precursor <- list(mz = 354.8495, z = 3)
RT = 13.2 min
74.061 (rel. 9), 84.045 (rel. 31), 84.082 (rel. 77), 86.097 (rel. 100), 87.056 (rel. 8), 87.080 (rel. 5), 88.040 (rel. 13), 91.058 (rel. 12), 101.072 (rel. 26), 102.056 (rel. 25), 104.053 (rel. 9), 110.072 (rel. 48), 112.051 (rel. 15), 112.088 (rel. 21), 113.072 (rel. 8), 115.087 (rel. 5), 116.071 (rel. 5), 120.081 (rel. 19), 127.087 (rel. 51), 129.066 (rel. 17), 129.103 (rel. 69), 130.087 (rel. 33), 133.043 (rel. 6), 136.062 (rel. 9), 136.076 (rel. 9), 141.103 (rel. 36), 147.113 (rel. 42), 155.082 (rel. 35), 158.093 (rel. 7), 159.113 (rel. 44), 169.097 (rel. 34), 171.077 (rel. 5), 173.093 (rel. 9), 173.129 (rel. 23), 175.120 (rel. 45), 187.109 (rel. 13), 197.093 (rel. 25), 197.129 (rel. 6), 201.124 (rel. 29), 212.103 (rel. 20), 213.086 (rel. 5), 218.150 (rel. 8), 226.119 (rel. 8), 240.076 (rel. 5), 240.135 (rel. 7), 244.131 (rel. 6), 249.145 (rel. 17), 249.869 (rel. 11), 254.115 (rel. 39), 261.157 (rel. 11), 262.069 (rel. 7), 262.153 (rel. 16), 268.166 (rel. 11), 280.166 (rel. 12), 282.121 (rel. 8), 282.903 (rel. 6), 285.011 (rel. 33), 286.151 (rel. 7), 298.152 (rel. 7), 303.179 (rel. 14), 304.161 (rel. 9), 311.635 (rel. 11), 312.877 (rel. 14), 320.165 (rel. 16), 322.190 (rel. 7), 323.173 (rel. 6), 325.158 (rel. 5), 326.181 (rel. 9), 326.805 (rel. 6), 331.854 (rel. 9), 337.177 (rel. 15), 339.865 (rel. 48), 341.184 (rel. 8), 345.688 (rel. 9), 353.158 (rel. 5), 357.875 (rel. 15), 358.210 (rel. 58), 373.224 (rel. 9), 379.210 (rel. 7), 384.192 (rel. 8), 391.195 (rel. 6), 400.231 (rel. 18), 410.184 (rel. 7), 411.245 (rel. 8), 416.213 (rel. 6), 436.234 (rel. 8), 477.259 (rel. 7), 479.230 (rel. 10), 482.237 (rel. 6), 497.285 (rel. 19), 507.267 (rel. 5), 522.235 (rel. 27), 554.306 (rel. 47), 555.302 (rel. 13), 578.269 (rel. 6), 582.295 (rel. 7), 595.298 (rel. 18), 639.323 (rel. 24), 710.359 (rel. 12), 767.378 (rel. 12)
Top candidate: VN(-nh3)VGAGSHPNK, more likely than not, 75%; anything else, less likely, 25%
Neutral mass: 1061.527 Da
Interpreted peaks:
84.08	imm K-NH3
129.10	y1-H2O
358.21	y3
110.07	imm H
147.11	y1
254.12	internal N(-nh3)VG
169.10	a2
130.09	y1-NH3
197.09	b2
639.32	y6
320.17	y6²⁺
710.36	y7
767.38	y8
268.17	a3
261.16	y2
74.06	y1²⁺
87.06	imm N
282.12	internal GSH
384.19	y8²⁺
341.18	y3-NH3
477.26	y4-H2O
244.13	y2-NH3
482.24	y10²⁺
353.16	internal AGSH

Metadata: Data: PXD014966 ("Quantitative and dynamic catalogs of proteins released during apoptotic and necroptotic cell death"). Organism of origin: Homo sapiens. Recorded for this sample: time: 7 h; method: label-free. Protease for the digest: trypsin. The peptide ions were fragmented by HCD.